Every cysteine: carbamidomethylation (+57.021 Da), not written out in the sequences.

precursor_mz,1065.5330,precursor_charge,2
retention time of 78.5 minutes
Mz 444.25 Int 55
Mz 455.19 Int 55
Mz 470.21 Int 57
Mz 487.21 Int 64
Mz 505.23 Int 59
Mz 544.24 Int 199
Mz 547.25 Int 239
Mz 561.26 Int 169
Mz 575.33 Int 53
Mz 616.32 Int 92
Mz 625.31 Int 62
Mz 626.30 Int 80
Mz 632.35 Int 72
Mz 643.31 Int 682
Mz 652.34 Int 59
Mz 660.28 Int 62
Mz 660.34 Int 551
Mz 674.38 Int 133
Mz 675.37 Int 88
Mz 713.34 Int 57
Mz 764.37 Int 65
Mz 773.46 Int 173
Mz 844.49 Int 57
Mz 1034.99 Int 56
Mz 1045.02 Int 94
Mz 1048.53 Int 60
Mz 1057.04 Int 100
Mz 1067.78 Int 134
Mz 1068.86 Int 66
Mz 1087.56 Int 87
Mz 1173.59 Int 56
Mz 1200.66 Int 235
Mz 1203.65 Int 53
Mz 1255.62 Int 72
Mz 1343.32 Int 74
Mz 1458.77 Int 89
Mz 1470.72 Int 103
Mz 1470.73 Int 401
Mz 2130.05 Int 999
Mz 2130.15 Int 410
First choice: LNGEFVPGTESWVSFGYLK
Confidence: uncertain, 60%
Competing matches: none found
Precursor neutral mass: 2129.051 Da
Interpreted peaks: {"int. SFGY": 455.19, "b5-NH3": 544.24, "b5": 561.26, "b6-NH3": 643.31, "b6": 660.34, "prec-NH3++": 1057.04, "y13": 1470.73, "prec": 2130.05}
Probably mixed in: EVFEIALQNEIAVTQAINK [z=2] - b4 505.23, y6 674.38, y8 844.49, b10 1173.59, y11 1200.66

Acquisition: Organism: Flavobacterium johnsoniae. enzyme=trypsin. Which instrument? timsTOF Pro.